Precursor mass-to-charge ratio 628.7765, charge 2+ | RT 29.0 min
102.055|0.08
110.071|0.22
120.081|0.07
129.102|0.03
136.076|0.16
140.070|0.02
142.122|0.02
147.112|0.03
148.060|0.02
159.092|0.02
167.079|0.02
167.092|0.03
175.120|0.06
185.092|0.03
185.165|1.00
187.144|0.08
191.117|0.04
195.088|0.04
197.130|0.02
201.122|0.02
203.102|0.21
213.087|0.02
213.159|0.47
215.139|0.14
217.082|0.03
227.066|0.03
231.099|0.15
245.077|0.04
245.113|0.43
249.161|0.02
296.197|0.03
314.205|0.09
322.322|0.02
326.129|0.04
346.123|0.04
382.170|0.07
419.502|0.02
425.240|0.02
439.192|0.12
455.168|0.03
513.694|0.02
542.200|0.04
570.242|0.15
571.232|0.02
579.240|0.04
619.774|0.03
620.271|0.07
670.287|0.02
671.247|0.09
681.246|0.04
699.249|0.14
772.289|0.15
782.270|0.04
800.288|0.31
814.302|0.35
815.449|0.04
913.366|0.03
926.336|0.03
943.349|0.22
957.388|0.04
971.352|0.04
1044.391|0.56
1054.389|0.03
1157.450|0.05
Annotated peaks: {"148.06": "y1+", "245.11": "y2+", "382.17": "y3+", "439.19": "y4+", "814.30": "y7+", "943.35": "y8+", "1044.39": "y9+", "579.24": "y10++", "213.16": "b2+", "314.21": "b3+", "513.69": "y9-H2O++", "296.20": "b3-H2O+", "425.24": "b4-H2O+", "185.17": "a2+", "619.77": "precursor-H2O++", "167.09": "internal GH-CO", "187.14": "internal LT-CO", "195.09": "internal GH", "197.13": "internal LT-H2O", "203.10": "internal TE-CO", "213.09": "internal TE-H2O", "215.14": "internal LT", "217.08": "internal ED-CO", "227.07": "internal ED-H2O", "231.10": "internal TE", "245.08": "internal ED", "326.13": "internal MGH", "346.12": "internal TED", "455.17": "internal EMGH", "102.06": "imm(E)", "110.07": "imm(H)"}
Top candidate: VLTEDEMGHPE (confidence 0.99)
Modifications: none
Elemental formula: C52H81N13O21S
Calculated monoisotopic mass: 1255.5391 Da
Explained intensity: 71%
Cleavages seen: 8 of 10
Source protein: Farnesyl pyrophosphate synthase (FDPS, P14324)
Position in protein: 93-103
Species: Homo sapiens
Neutral mass: 1255.538 Da
Order not shown by the fragments: D5-M7

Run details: The sample material stems from Homo sapiens. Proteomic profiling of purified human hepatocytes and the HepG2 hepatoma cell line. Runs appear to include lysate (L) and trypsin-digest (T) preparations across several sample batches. Sample conditions: method: Q Exactive, LC-MS/MS. Dissociation method: HCD.